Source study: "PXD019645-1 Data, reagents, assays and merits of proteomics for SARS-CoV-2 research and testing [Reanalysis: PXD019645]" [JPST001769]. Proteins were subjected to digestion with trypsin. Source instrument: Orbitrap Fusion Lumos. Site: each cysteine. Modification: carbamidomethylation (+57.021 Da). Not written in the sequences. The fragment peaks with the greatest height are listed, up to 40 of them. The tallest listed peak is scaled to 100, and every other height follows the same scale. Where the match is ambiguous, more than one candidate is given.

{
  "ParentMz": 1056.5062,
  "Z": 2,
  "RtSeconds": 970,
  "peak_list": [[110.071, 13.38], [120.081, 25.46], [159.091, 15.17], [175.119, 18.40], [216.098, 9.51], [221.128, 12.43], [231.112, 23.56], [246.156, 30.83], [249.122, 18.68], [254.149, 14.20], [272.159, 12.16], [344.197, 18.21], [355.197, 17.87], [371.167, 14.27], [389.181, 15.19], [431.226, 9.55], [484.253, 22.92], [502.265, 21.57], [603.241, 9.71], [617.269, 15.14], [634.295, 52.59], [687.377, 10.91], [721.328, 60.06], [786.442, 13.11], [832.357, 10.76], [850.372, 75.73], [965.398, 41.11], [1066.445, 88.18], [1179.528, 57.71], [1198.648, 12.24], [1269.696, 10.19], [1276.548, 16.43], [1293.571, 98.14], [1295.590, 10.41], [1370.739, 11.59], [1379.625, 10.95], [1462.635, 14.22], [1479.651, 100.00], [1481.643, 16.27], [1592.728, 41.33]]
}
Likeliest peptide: FTLSALWNLTDESPTTCR 99%
Chemical formula: C92H142N24O31S
Theoretical neutral mass: 2110.9994 Da
Precursor error: -0.7 ppm
Measured neutral mass: 2110.998 Da
Fragment matches:
120.08	imm F
159.09	imm W
175.12	y1
221.13	a2
231.11	b2-H2O
249.12	b2
254.15	int. LSA-H2O
272.16	int. LSA
344.20	b3-H2O
431.23	b4-H2O
502.27	b5-H2O
617.27	y5-NH3
634.30	y5
721.33	y6
832.36	y7-H2O
850.37	y7
965.40	y8
1066.45	y9
1179.53	y10
1276.55	y11-NH3
1293.57	y11
1462.64	y12-NH3
1479.65	y12
1592.73	y13